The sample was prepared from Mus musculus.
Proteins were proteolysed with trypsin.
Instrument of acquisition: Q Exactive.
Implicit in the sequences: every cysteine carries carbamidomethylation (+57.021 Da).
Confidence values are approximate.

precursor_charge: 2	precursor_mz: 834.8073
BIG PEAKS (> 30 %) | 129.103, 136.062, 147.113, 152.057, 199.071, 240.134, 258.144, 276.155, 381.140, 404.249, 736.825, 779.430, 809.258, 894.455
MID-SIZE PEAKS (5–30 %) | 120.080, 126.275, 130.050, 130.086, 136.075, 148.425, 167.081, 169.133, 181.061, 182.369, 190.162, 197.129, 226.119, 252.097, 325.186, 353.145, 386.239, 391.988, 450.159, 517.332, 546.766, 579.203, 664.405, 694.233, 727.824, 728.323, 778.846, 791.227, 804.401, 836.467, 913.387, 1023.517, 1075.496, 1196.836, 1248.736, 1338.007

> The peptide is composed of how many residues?
13 residues in total.

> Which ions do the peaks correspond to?
y1 +K (147.113); y2 +E (276.155); y3 +K (404.249); y4 +I (517.332); y5 +F (664.405); y6 +D (779.430); y7 +D (894.455); y1-H2O (129.103); y1-NH3 (130.086); y2-H2O (258.144); y3-H2O (386.239); y9-H3PO4²⁺ (546.766); b3-H3PO4 (252.097); b4-H3PO4 (381.140); imm(F) (120.080)

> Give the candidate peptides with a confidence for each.
[-17.0265]-QAS[+79.9663]ES[+79.9663]EDDFIKEK (secure)